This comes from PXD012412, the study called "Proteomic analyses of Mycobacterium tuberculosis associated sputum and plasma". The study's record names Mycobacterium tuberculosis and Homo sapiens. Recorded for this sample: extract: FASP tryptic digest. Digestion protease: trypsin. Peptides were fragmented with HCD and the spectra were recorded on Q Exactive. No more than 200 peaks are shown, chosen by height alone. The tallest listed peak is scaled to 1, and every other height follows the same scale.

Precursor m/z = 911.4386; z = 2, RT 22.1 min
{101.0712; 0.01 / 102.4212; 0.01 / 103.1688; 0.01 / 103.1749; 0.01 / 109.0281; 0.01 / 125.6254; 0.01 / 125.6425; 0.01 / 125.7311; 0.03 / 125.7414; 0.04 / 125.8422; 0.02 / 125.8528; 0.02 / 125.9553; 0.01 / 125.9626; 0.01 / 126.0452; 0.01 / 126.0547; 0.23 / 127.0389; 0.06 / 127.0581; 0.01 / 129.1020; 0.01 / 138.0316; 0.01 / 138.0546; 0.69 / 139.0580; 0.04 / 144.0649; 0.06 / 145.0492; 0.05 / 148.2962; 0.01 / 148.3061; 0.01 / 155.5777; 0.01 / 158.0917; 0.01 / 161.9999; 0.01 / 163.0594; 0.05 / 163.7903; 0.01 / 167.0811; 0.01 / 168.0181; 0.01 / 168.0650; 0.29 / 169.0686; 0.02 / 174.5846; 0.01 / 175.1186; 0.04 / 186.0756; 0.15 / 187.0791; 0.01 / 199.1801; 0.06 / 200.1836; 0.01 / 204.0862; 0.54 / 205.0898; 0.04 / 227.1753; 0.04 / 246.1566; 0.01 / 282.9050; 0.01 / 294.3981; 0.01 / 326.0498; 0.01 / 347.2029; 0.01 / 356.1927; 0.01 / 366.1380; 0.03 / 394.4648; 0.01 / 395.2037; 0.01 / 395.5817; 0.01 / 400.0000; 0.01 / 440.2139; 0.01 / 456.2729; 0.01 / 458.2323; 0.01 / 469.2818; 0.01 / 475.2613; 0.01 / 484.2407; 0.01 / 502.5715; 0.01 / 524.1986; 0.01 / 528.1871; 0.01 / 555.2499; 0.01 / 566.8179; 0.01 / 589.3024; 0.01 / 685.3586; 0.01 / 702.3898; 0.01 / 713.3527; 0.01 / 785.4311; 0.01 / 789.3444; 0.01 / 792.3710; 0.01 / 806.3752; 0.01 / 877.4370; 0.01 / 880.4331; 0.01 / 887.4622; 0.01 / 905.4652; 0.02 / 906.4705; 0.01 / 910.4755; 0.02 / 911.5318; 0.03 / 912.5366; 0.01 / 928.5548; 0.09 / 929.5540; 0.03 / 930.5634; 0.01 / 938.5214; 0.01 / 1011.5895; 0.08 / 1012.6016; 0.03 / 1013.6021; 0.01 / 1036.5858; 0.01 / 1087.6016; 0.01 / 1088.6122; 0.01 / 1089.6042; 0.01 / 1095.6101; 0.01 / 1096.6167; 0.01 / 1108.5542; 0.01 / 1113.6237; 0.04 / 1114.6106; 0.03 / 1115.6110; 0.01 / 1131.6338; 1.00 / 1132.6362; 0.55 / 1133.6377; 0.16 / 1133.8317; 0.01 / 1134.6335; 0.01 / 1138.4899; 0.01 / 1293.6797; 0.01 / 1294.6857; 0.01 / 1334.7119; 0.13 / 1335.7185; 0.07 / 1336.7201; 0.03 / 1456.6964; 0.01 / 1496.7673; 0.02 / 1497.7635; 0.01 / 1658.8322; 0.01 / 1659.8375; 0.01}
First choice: IILN[Glycan:HexNAc2Hex3]QTAR selected as M+1
How sure: high, 90%
Lower-ranked matches: none
Modifications: an N-glycan of composition HexNAc2Hex3 on N4
Calculated monoisotopic mass: 1819.8674 Da
Explained intensity: 79%
Cleavages seen: 2 of 7
Protein: Protein LEG1 homolog (LEG1, Q6P5S2)
Protein's organism: Homo sapiens
Neutral mass: 1820.863 Da (M+1 peak)
Order taken from the database: L3-A7
Ions assigned: y1+ at 175.1186; y6+ at 702.3898; b2+ at 227.1753; y6-NH3+ at 685.3586; a2+ at 199.1801; oxonium HexNAc fragment at 138.0546; oxonium HexNAc fragment at 144.0649; oxonium HexNAc-2H2O at 168.0650; oxonium HexNAc-H2O at 186.0756; oxonium HexNAc at 204.0862; oxonium HexHexNAc at 366.1380; Y0+ at 928.5548; Y1+ at 1131.6338; Y2+ at 1334.7119; Y3+ at 1496.7673; internal LNQ at 356.1927; imm. Q at 101.0712; oxonium HexNAc fragment 13C at 139.0580; oxonium HexNAc-2H2O 13C at 169.0686; oxonium HexNAc-H2O 13C at 187.0791; a2+ 13C at 200.1836; oxonium HexNAc 13C at 205.0898; Y0+ 13C at 929.5540; Y0+ 13C2 at 930.5634; Y1+ 13C at 1132.6362; Y1+ 13C2 at 1133.6377; Y1+ 13C3 at 1134.6335; Y2+ 13C at 1335.7185; Y2+ 13C2 at 1336.7201; Y3+ 13C at 1497.7635